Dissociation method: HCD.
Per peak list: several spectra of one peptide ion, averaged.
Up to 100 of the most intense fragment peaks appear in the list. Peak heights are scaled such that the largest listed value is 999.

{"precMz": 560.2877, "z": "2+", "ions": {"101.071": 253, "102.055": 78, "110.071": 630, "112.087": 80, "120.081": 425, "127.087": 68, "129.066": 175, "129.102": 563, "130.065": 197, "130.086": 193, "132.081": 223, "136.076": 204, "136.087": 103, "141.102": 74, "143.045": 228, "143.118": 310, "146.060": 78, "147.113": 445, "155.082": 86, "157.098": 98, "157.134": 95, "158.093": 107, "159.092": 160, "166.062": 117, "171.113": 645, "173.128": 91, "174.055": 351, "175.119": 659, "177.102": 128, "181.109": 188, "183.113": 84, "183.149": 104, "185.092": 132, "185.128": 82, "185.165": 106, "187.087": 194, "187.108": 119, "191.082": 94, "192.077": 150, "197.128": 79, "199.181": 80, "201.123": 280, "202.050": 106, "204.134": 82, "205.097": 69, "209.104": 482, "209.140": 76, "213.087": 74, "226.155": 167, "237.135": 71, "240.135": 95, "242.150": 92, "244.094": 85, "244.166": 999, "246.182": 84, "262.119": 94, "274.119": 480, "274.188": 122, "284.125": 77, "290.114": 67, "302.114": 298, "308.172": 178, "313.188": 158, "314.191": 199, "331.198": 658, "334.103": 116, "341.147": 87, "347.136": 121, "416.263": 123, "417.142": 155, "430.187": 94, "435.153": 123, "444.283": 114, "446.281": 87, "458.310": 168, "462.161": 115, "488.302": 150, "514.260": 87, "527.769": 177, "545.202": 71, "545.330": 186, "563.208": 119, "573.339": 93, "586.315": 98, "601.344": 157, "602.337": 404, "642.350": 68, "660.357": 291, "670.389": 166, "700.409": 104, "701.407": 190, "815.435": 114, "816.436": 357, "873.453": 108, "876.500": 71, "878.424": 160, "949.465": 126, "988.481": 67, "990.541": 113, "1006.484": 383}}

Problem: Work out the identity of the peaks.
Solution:
147.11: y1 +K
244.17: y2 +P
331.20: y3 +S
444.28: y4 +L
545.33: y5 +T
660.36: y6 +D
878.42: y7 +W[Dioxidation]
949.47: y8 +A
1006.48: y9 +G
171.11: b2 +LG
242.15: b3 +A
129.10: y1-H2O
130.09: y1-NH3
226.16: y2-H2O
313.19: y3-H2O
642.35: y6-H2O
988.48: y9-H2O
143.12: a2
347.14: internal GAW[Dioxidation]
417.14: internal W[Dioxidation]DT-H2O
435.15: internal W[Dioxidation]DT
462.16: internal GAW[Dioxidation]D
159.09: W immonium

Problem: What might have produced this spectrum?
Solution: LGAW[Dioxidation]DTLSPK (99%)

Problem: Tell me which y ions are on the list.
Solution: y1, y2, y3, y4, y5, y6, y7, y8 and y9.